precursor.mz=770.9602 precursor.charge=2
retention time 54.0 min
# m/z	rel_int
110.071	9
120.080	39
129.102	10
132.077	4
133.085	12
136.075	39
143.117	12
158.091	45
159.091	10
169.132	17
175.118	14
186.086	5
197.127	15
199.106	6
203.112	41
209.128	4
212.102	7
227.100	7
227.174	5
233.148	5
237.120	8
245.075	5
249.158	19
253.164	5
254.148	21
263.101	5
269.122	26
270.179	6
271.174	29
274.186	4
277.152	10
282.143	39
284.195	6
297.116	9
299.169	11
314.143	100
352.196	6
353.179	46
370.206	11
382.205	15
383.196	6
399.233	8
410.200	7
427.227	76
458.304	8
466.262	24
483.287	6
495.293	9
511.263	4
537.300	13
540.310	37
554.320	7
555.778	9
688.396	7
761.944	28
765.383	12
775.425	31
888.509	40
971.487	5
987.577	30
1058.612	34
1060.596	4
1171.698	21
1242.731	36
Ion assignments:
| m/z | ion |
|---|---|
| 175.118 | y1+ +R |
| 274.186 | y2+ +V |
| 458.304 | y4+ +LA |
| 688.396 | y6+ +TE |
| 775.425 | y7+ +S |
| 888.509 | y8+ +L |
| 987.577 | y9+ +V |
| 1058.612 | y10+ +A |
| 1171.698 | y11+ +L |
| 1242.731 | y12+ +A |
| 186.086 | b1+ +[+57.0215]-Q |
| 299.169 | b2+ +I |
| 370.206 | b3+ +A |
| 483.287 | b4+ +L |
| 282.143 | b2-NH3+ |
| 352.196 | b3-H2O+ |
| 353.179 | b3-NH3+ |
| 466.262 | b4-NH3+ |
| 537.300 | b5-NH3+ |
| 158.091 | a1+ |
| 271.174 | a2+ |
| 761.944 | parent-H2O++ |
| 284.195 | int. LAV |
Rank 1: [+57.0215]-QIALAVLSTELAVR (about even)
Neutral mass: 1539.906 Da

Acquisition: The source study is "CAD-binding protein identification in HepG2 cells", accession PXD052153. The sample originates from Homo sapiens. Sample details: strain: HepG2; material: cell lysate; genotype: stable expression of FLAG-tagged CAD; treatment: pull-down with bait FLAG-CAD; extract: anti-FLAG M2 affinity purification, on-bead tryptic digest. Digestion was done with trypsin. Fragmentation was carried out by HCD, with Q Exactive as the instrument.